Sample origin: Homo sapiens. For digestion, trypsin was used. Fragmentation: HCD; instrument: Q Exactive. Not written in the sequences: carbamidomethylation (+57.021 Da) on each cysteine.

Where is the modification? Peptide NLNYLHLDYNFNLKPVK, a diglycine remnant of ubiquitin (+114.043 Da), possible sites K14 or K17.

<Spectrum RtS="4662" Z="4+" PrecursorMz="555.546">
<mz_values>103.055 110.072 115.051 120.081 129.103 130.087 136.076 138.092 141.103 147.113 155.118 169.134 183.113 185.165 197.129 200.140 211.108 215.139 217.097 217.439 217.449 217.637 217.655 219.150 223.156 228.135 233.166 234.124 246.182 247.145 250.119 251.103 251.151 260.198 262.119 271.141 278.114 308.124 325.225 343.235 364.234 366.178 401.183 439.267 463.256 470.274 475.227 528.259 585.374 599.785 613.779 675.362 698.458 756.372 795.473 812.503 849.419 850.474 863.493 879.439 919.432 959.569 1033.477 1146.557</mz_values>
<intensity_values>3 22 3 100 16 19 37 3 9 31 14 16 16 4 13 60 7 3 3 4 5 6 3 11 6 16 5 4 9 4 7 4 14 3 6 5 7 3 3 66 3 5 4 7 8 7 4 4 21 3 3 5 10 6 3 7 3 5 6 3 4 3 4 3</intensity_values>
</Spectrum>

Judged by y1 at 147.113, y2 at 246.182 and y3 at 343.235, the fit is to K14 and not to K17. K14 bears the modification, and the peptide is NLNYLHLDYNFNLK[+114.0429]PVK.

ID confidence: 99%
Identified fragments: [(147.113, "y1"), (246.182, "y2"), (343.235, "y3"), (585.374, "y4"), (698.458, "y5"), (812.503, "y6"), (959.569, "y7"), (228.135, "b2"), (1146.557, "b9"), (129.103, "y1-H2O"), (130.087, "y1-NH3"), (325.225, "y3-H2O"), (795.473, "y6-NH3"), (211.108, "b2-NH3"), (200.140, "a2"), (169.134, "internal-PV-CO"), (197.129, "internal-PV"), (223.156, "internal-LH-CO"), (234.124, "internal-NF-CO"), (250.119, "internal-NY-CO"), (251.151, "internal-LH"), (262.119, "internal-NF"), (278.114, "internal-NY"), (364.234, "internal-LHL"), (366.178, "internal-HLD"), (439.267, "internal-K[+114.0429]PV"), (470.274, "internal-NLK[+114.0429]"), (528.259, "internal-NYLH"), (110.072, "Imm-H"), (120.081, "Imm-F"), (136.076, "Imm-Y")]